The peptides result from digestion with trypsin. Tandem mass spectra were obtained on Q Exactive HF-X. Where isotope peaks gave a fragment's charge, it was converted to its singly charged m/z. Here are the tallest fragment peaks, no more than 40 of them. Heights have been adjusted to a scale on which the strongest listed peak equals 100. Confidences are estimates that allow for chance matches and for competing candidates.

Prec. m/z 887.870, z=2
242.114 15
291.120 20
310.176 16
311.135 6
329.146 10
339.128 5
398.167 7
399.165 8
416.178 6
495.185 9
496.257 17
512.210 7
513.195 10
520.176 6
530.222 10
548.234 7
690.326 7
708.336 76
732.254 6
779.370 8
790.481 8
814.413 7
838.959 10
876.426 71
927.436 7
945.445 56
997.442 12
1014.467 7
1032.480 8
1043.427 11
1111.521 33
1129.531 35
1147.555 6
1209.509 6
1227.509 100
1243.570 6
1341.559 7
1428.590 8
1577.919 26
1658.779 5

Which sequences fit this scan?
ATSSSNPSS(ph)PAPDWYK
Probability: 98%
Also possible: -

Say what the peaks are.
310.176 y2 | 496.257 y3 | 708.336 y5 | 779.370 y6 | 876.426 y7 | 1043.427 y8 | 1227.509 y10 | 1341.559 y11 | 1428.590 y12 | 548.234 b6 | 690.326 y5-H2O | 945.445 y8-H3PO4 | 1032.480 y9-H3PO4 | 1129.531 y10-H3PO4 | 1209.509 y10-H2O | 1243.570 y11-H3PO4 | 242.114 b3-H2O | 329.146 b4-H2O | 416.178 b5-H2O | 530.222 b6-H2O | 399.165 internal-PDW

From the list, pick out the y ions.
y2, y3, y5, y6, y7, y8, y10, y11 and y12.

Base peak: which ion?
m/z 1227.509 corresponds to y10, i.e. the last 10 residues (PSSPAPDWYK), charge 1+.

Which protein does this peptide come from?
Transcriptional regulator ATRX (ATRX, P46100), residues 1988 to 2003.